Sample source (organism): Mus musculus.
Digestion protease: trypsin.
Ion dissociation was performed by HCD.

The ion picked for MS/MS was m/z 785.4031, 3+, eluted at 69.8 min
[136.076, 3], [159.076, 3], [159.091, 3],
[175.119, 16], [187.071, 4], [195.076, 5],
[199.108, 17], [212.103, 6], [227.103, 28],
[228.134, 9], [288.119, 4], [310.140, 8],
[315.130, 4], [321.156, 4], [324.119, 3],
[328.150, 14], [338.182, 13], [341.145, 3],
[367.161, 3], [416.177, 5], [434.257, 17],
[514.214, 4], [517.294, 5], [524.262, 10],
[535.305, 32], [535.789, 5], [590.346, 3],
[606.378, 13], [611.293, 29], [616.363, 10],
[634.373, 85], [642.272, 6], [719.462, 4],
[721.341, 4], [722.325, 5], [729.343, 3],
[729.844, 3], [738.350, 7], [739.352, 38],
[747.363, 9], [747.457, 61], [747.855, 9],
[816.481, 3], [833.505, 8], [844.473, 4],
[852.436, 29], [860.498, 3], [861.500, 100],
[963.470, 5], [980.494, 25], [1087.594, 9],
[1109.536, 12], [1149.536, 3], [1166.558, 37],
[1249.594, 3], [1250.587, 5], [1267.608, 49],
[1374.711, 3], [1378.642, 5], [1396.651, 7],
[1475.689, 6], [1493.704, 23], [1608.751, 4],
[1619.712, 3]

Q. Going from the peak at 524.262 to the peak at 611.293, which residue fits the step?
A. A gap of 87.031 fits serine (S), residue mass 87.032.

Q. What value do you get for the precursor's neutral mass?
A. Subtract 1.00728 from the m/z and multiply the result by 3: 2353.187 Da.

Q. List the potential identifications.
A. [+304.2071]-ETVINPETGEQIQSWYR 99%

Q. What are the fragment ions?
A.
imm. Y 136.08
int TG 159.08
imm. W 159.09
y1 175.12
int GE 187.07
int PE-28 199.11
int NP 212.10
int PE 227.10
int IN 228.13
int ETG 288.12
int PET-18 310.14
int GEQ 315.13
y2-17 321.16
int PET 328.15
y2 338.18
int NPE 341.15
int TGEQ 416.18
b1 434.26
int PETGE 514.21
b2-18 517.29
y3 524.26
b2 535.31
a3 606.38
y4 611.29
b3-18 616.36
b3 634.37
int PETGEQ 642.27
a4 719.46
y5-18 721.34
y5-17 722.33
y12-18^2+ 738.35
y5 739.35
b4 747.46
a5 833.51
b5-17 844.47
y6 852.44
b5 861.50
y7-17 963.47
y7 980.49
b7 1087.59
y8 1109.54
y9-17 1149.54
y9 1166.56
y10-18 1249.59
y10-17 1250.59
y10 1267.61
b10 1374.71
y11-18 1378.64
y11 1396.65
y12-18 1475.69
y12 1493.70

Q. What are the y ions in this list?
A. y1, y2, y3, y4, y5, y6, y7, y8, y9, y10, y11 and y12.

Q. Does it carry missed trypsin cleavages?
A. No missed cleavages.